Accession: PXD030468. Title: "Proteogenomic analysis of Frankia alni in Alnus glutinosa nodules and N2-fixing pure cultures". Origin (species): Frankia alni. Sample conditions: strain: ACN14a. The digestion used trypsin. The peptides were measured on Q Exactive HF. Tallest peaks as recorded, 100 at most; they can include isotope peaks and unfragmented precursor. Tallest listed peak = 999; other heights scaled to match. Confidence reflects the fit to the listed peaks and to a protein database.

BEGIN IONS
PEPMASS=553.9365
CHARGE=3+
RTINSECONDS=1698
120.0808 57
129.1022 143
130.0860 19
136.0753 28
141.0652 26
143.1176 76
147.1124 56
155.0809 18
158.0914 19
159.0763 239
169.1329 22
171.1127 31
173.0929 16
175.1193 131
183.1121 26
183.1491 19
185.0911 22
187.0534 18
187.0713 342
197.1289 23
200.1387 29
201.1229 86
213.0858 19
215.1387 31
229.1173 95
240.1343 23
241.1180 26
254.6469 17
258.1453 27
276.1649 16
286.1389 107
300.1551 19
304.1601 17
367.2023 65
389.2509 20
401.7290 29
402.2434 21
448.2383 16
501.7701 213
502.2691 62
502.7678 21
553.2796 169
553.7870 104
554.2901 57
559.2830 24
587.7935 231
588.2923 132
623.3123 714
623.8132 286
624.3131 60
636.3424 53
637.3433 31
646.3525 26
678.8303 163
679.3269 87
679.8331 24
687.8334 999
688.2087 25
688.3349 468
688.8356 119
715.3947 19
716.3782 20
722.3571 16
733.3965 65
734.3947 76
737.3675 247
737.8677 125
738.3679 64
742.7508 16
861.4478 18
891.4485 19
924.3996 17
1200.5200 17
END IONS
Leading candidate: DAVEAGDAERAGETLR - 0.99
Modifications: none; Formula: C66H110N22O28; Explained intensity: 79%; Bonds covered: 10 of 15; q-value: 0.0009; Protein's organism: Frankia alni; Precursor neutral mass: 1658.788 Da; Order taken from the database: D1-A2, A8-E9, A11-E13, T14-L15
Peak annotations: 687.83 = y13++ | 623.31 = y12++ | 688.33 = y13++ M+1 | 187.07 = b2 | 623.81 = y12++ M+1 | 737.37 = y14++ | 159.08 = a2 | 587.79 = y11++ | 501.77 = y9++ | 678.83 = y13-H2O++ | 588.29 = y11++ M+1 | 175.12 = y1 | 737.87 = y14++ M+1 | 688.84 = y13++ M+2 | 286.14 = b3 | 229.12 = int(VE) | 679.33 = y13-H2O++ M+1 | 201.12 = int(VE-CO) | 143.12 = int(AV-CO) | 738.37 = y14++ M+2 | 502.27 = y9++ M+1 | 624.31 = y12++ M+2 | 215.14 = int(TL) | 171.11 = int(AV) | 401.73 = y7++ | 258.15 = a3 | 646.35 = y6 | 559.28 = y10++ | 679.83 = y13-H2O++ M+2 | 197.13 = int(TL-H2O) | 502.77 = y9++ M+2 | 389.25 = y3 | 158.09 = y1-NH3 | 300.16 = int(AVE)